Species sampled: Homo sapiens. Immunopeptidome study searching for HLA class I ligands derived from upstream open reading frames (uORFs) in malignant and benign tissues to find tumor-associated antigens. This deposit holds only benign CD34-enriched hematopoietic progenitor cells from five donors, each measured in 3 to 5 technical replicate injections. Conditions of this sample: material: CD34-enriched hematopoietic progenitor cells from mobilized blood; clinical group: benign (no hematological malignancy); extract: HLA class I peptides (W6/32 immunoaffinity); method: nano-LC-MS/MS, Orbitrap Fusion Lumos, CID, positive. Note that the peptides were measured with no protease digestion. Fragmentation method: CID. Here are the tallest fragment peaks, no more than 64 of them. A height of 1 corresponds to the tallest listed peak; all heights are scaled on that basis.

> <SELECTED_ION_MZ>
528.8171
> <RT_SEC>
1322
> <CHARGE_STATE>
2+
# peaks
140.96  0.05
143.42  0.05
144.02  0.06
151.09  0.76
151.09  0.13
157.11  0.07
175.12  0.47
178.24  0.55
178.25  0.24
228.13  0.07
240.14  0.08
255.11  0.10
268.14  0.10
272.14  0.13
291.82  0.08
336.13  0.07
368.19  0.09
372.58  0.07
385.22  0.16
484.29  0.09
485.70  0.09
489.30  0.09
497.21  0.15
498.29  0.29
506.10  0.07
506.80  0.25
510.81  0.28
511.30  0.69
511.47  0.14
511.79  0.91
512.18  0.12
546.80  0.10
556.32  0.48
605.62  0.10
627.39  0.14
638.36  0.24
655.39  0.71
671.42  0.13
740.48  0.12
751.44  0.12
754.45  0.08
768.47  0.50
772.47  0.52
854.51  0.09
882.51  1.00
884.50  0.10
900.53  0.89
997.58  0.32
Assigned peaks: 175.12: y1+; 671.42: y6+; 772.47: y7+; 900.53: y8+; 556.32: b5+; 655.39: b6+; 768.47: b7+; 882.51: b8+; 157.11: y1-H2O+; 272.14: y2-NH3+; 385.22: y3-NH3+; 484.29: y4-NH3+; 754.45: y7-H2O+; 268.14: b2-NH3+; 638.36: b6-NH3+; 751.44: b7-NH3+; 627.39: a6+; 740.48: a7+; 228.13: int LN
Peptide candidates: {"RQTGIVLNR": 0.99}
Elemental formula: C44H81N17O13
Calculated mass: 1055.6200 Da
Precursor error: -0.3 ppm
Intensity explained: 50%
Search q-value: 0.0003
Protein: Splicing factor 3B subunit 2 (SF3B2, Q13435)
Measured neutral mass: 1055.620 Da
Stretches of unproven order: G4-I5